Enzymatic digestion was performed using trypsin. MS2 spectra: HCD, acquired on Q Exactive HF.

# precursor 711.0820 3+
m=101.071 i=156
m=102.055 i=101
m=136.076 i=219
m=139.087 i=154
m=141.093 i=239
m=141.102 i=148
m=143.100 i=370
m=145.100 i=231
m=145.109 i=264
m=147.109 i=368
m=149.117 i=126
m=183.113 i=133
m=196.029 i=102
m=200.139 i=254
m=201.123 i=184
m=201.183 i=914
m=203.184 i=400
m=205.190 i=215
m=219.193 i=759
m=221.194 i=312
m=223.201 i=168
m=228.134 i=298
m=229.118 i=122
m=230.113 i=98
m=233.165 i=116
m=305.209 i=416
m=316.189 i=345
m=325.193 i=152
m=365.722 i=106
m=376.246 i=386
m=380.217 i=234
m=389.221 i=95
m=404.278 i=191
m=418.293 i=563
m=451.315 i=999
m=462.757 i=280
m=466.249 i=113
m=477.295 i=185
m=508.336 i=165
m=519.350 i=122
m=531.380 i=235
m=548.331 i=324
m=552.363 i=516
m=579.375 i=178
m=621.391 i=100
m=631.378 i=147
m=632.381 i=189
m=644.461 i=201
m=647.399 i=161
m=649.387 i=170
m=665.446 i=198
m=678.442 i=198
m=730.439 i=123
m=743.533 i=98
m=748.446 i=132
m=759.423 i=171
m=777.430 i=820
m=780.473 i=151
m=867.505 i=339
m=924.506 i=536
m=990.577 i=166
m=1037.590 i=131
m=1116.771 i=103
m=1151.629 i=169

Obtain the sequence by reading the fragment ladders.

Since the precursor at m/z 711.0820 has charge 3+, its neutral mass is 2130.224 Da.

y series, read from the C-terminus, beginning at water plus a proton (19.018):
y1 451.315: +432.297 = K(+304.21)
y2 552.363: +101.048 = T
y3 665.446: +113.083 = L/I
y4 780.473: +115.027 = D
y5 867.505: +87.032 = S
Difference between MH+ and the last y ion: 1263.73 = residues not identified by this step

b series, read from the N-terminus, starting from a proton (1.007):
b1 376.246: +375.239 = A with the terminal +304.21
b2 477.295: +101.049 = T
b3 548.331: +71.036 = A
b5 777.430: +229.099 = possibly Q + T (order not shown)
b6 924.506: +147.076 = F
b7 1037.590: +113.084 = L/I
b8 1151.629: +114.039 = N

From b 1151.629, y 867.505 and the neutral mass: 113.10 = L/I

Reading, N- to C-terminus: (+304.21)-ATA[229.099 Da]FLNLSDLTK(+304.21) (unresolved stretches are given as masses). Each L may be isoleucine.

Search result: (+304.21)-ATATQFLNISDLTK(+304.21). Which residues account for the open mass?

229.099 Da is TQ, whose residues add up to 229.106.
The peptide's calculated mass is 2130.215 Da.

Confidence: 0.90
Fragment matches: 451.315 y1, 777.430 b5, 924.506 b6, 552.363 y2, 305.209 intact tag, 376.246 b1, 867.505 y5, 548.331 b3, 665.446 y3, 477.295 b2, 759.423 b5-H2O, 1151.629 b8, 101.071 imm(Q), 780.473 y4, 1037.590 b7